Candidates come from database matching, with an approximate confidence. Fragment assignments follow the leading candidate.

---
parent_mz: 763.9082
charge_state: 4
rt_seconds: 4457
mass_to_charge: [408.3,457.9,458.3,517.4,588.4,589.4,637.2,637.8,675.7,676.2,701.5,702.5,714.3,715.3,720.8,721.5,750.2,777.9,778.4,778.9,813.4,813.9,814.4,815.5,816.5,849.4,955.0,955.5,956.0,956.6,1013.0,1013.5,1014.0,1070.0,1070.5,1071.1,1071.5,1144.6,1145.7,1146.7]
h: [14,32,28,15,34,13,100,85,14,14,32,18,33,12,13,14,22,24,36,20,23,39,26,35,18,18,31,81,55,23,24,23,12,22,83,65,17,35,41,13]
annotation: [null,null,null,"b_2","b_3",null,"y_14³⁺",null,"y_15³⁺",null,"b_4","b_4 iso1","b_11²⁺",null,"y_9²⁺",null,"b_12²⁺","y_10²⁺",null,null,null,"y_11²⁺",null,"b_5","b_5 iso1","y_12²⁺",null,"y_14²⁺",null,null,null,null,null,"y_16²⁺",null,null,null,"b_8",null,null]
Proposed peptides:
1) [TMTpro]-VIAINVDDPDAANYNDINDVK[TMTpro]R 0.99
Theoretical neutral mass: 3051.6122 Da
Precursor error: -2.8 ppm
Share of listed intensity explained: 44%
Bond coverage: 11 of 21
Protein's organism: Homo sapiens
Precursor neutral mass: 3051.604 Da

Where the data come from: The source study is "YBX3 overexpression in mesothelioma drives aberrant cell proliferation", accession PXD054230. Taxonomy: Homo sapiens. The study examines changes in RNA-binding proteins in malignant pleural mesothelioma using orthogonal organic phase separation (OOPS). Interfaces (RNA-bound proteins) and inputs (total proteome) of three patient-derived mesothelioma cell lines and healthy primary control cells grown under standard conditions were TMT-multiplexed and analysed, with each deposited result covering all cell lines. Recorded for this sample: material: cultured cells; mixed conditions: mesothelioma patient-derived cell lines 7T, 8T, 13T and healthy primary control cells. The protein sample was treated with trypsin for digestion. Tandem mass spectra were obtained on Orbitrap Fusion Lumos by means of CID fragmentation. Fragments were measured at unit resolution, so match them within 0.5 m/z.